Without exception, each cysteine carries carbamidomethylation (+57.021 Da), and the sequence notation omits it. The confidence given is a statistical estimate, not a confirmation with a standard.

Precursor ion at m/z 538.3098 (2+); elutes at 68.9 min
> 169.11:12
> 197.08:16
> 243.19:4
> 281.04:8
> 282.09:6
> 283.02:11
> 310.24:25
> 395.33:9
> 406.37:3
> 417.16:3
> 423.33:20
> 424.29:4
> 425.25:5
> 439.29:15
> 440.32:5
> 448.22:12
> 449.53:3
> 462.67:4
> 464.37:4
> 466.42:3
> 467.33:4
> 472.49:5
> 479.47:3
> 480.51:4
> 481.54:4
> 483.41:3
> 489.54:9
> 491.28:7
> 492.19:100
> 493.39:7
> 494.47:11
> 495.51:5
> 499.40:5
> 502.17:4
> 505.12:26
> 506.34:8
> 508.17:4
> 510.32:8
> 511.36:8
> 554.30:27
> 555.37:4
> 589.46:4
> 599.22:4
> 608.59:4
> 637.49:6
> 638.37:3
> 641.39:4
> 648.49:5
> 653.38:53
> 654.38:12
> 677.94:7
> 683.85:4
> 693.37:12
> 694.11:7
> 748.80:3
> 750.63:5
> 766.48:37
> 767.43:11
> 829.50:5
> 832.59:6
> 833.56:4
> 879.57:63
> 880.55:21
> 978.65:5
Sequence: PVLLVDYTR
Posterior probability: 0.99
PTMs: none | Formula: C50H82N12O14 | Theoretical neutral mass: 1074.6073 Da | Precursor error: -2.1 ppm | Bonds covered: 6 of 8 | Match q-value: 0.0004 | Protein: PB1 domain-containing protein (mhp683, Q5ZZM4) | Protein positions: 863-871 | Species: Mesomycoplasma hyopneumoniae | Cleavage: one end was not made by the enzyme
Assignments: 169.11 [a2] | 197.08 [b2] | 310.24 [b3] | 395.33 [a4] | 423.33 [b4] | 424.29 [b4+i] | 439.29 [y3] | 554.30 [y4] | 555.37 [y4+i] | 637.49 [b6] | 653.38 [y5] | 654.38 [y5+i] | 766.48 [y6] | 767.43 [y6+i] | 879.57 [y7] | 880.55 [y7+i] | 978.65 [y8]

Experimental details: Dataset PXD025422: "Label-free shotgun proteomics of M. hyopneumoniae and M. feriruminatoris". The study's record names Mesomycoplasma hyopneumoniae 232 and Mycoplasma feriruminatoris. Recorded for this sample: strain: 232; material: cells; medium: Hayflick medium without glucose with 0.5% sodium pyruvate; time: 48 h growth. The protease used was trypsin. Setup: LTQ Orbitrap Velos, CID. Expect fragment mass errors of up to 0.5 m/z.